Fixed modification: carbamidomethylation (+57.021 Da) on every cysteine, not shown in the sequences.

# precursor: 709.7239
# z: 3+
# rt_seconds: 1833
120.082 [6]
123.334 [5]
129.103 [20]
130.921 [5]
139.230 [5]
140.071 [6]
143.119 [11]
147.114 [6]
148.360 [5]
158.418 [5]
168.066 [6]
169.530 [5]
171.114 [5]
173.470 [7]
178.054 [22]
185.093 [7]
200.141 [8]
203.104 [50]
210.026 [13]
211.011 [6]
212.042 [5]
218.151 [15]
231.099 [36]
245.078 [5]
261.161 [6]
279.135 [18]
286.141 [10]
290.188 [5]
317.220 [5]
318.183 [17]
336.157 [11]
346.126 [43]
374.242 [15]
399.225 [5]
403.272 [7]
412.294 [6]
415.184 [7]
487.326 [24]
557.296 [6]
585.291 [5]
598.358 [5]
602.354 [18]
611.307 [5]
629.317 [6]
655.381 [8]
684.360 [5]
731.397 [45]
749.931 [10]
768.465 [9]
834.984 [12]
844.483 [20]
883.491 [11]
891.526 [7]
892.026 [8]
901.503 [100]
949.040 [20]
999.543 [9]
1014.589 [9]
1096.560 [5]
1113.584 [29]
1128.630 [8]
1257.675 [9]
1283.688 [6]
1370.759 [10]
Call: TEDLGLKLENIGIEDLGVAK
Match confidence: almost certain
PTMs: none; Chemical formula: C93H159N23O33; Theoretical neutral mass: 2126.1471 Da; Error: +1.3 ppm; Bonds covered: 17 of 19; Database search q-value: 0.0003; Taxon: Kuenenia stuttgartiensis; Precursor neutral mass: 2126.150 Da
Annotation: 129.10 y1-H2O; 143.12 internal LG-CO; 147.11 y1; 171.11 internal LG; 200.14 y2-H2O; 203.10 a2; 218.15 y2; 231.10 b2; 245.08 internal ED; 286.14 internal DLG; 317.22 y3; 346.13 b3; 374.24 y4; 399.23 internal DLGL; 412.29 internal LGLK; 415.18 internal EDLG; 487.33 y5; 557.30 b10++; 602.35 y6; 611.31 b6-H2O; 629.32 b6; 731.40 y7; 749.93 y14++; 834.98 y16++; 844.48 y8; 883.49 y9-H2O; 891.53 y17++; 892.03 y17++ isotope; 901.50 y9; 949.04 y18++; 999.54 b9; 1014.59 y10; 1096.56 b10-NH3; 1113.58 b10; 1128.63 y11; 1257.68 y12; 1283.69 b12; 1370.76 y13

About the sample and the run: The sample is from Candidatus Kuenenia stuttgartensis. Experimental condition: run type: fraction series; strain: CSTR1; material: cell extract; extract: size exclusion fraction F17 (0.5 mL); fraction: F17. The protein sample was treated with trypsin for digestion. Which instrument and fragmentation? Orbitrap Fusion and HCD.